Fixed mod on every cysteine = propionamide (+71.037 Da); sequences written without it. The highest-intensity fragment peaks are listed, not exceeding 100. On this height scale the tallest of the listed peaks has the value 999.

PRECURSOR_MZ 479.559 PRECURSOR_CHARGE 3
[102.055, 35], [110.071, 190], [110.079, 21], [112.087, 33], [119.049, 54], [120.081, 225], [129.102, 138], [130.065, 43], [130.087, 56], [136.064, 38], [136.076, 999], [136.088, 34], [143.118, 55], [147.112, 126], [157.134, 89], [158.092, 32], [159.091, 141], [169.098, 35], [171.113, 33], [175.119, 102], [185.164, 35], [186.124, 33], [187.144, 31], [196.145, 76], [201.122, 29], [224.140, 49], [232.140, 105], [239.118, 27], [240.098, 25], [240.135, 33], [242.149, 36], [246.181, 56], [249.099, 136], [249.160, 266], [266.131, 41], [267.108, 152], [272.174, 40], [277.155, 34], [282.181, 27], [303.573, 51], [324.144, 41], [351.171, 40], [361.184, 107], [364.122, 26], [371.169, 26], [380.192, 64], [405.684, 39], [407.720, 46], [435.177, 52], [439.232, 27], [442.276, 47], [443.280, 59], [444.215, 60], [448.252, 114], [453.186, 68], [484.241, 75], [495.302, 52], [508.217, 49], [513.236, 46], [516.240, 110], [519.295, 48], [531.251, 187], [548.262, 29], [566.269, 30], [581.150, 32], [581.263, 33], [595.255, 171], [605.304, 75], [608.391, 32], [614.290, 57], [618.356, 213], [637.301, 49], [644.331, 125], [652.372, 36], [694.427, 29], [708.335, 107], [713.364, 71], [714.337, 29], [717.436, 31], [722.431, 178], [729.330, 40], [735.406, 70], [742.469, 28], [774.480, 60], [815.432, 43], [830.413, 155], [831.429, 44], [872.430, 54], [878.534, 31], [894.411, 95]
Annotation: 175.12 y1, 232.14 y2, 361.18 y3, 508.22 y4, 595.26 y5, 708.34 y6, 894.41 y7, 516.24 y8²⁺, 637.30 y10²⁺, 277.16 b2, 729.33 b5, 158.09 y1-NH3, 531.25 y5-CH4SO, 830.41 y7-CH4SO, 484.24 y8-CH4SO²⁺, 605.30 y10-CH4SO²⁺, 249.16 a2, 380.19 int(LEH), 435.18 int(EHW-H2O), 453.19 int(EHW), 566.27 int(LEHW), 102.06 E immonium, 110.07 H immonium, 112.09 R-NH3 immonium, 136.08 Y immonium, 159.09 W immonium
Possible identities:
- YLEHWLSM[+15.9949]EGR: secure
Theoretical neutral mass: 1435.6554 Da | Cleavages seen: 10 of 10 | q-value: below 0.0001 | Source protein: Phosphoenolpyruvate carboxykinase [GTP], mitochondrial (PCK2, F1MDS3) | Protein positions: 511-521 | Species: Bos taurus | Observed mass: 1435.655 Da | Residues whose order the peaks leave open: none

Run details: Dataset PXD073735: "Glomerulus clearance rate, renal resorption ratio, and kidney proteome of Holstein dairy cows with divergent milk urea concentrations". The sample is from Bos taurus. Recorded for this sample: strain: German Holstein; material: kidney cortex and medulla; medium: total mixed ration, 15% crude protein. The proteins underwent trypsin digestion. Acquisition instrument: Q Exactive HF.